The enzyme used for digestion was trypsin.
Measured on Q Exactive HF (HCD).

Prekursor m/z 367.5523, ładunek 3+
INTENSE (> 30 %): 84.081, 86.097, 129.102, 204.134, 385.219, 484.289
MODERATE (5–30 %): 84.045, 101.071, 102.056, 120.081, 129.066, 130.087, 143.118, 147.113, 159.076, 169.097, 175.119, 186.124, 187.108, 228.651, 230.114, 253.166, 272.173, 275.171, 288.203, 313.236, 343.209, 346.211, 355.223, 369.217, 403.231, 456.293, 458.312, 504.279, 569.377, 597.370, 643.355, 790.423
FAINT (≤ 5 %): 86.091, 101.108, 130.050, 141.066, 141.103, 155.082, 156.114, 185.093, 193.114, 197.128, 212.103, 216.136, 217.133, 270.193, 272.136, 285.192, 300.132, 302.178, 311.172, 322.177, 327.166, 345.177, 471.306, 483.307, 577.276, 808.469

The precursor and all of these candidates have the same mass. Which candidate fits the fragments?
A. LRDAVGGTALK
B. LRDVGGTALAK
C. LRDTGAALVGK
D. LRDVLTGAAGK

Answer: D (LRDVLTGAAGK). For the b and y ions, the match counts are 4 for A, 5 for B, 5 for C and 11 for D.

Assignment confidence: 0.99
Peak assignments: 147.113 (y1) | 204.134 (y2) | 275.171 (y3) | 346.211 (y4) | 403.231 (y5) | 504.279 (y6) | 270.193 (b2) | 385.219 (b3) | 193.114 (b3++) | 484.289 (b4) | 597.370 (b5) | 129.102 (y1-H2O) | 130.087 (y1-NH3) | 186.124 (y2-H2O) | 187.108 (y2-NH3) | 253.166 (b2-NH3) | 369.217 (b7-H2O++) | 808.469 (b8-H2O) | 456.293 (a4) | 569.377 (a5) | 101.071 (internal GA-CO) | 129.066 (internal GA) | 141.066 (internal TG-H2O) | 159.076 (internal TG) | 212.103 (internal TGA-H2O) | 230.114 (internal TGA) | 272.136 (internal RD) | 84.081 (imm K-NH3) | 86.097 (imm L/I) | 101.108 (imm K)